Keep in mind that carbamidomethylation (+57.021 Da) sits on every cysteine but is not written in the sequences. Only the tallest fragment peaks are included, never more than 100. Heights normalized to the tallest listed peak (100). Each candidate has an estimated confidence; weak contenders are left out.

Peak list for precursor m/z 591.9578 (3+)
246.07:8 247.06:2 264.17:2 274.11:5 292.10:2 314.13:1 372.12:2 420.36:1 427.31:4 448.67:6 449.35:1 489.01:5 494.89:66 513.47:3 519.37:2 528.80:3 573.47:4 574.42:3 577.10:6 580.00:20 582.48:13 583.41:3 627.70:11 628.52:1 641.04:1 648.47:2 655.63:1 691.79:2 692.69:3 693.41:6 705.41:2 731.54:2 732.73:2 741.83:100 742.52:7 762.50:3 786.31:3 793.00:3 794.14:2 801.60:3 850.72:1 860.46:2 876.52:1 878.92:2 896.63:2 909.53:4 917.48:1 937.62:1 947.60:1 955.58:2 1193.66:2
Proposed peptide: QYPMTQEGFEK[+8.0142]LER[+10.0083]
Certainty: 0.99
Calculated mass: 1772.8522 Da | Error: -0.4 ppm | Backbone bonds with an ion: 6 of 13 | Protein match: Transcription elongation factor GreA (greA, A6QHF1) | Residues: 6-19
Annotation: {"427.31": "y3 +LER[+10.0083]", "448.67": "y7^2+", "513.47": "y8^2+ +E", "627.70": "y10^2+ +TQ", "693.41": "y11^2+ +M", "741.83": "y12^2+ +P", "494.89": "y12^3+", "274.11": "b2-18", "372.12": "b3-17", "860.46": "b7-18"}

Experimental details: The biological material was derived from Staphylococcus aureus subsp. aureus str. Newman. Sample details: strain: Newman; material: cells; medium: chemically defined medium without methionine; treatment: methionine addition after methionine deprivation; dose: 10 mM methionine. Proteins were subjected to digestion with trypsin. Fragment masses are of low resolution, good to about 0.5 m/z.